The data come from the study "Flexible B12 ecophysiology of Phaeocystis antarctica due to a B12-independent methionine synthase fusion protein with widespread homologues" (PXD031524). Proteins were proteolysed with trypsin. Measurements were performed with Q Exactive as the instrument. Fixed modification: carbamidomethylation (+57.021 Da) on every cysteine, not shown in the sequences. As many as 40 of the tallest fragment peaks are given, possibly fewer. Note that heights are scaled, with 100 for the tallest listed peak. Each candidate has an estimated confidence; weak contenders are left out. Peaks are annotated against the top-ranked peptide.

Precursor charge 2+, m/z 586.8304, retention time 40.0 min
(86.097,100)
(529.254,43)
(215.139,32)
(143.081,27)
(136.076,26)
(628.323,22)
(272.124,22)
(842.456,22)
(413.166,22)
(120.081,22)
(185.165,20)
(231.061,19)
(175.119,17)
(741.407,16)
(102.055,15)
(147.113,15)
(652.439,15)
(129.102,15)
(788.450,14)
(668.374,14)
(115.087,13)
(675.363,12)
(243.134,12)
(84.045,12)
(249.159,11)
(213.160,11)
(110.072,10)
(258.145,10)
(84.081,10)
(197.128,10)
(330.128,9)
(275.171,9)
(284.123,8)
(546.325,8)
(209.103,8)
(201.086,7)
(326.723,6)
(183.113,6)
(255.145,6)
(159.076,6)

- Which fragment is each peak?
  * 147.113 = y1
* 275.171 = y2
* 546.325 = y5
* 675.363 = y6
* 788.450 = y7
* 143.081 = b2
* 272.124 = b3
* 129.102 = y1-H2O
* 258.145 = y2-NH3
* 115.087 = a2
* 84.045 = imm. E-H2O
* 84.081 = imm. K-NH3
* 86.097 = imm. L/I
* 102.055 = imm. E

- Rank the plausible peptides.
  AAEILEATVQK
Posterior probability: 99%

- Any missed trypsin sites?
  Zero.

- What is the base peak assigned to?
  At m/z 86.097 the ion is imm. L/I, which denotes the immonium ion of leucine or isoleucine.

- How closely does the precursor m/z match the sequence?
  The deviation from the calculated m/z of 586.8297 is +1.2 ppm.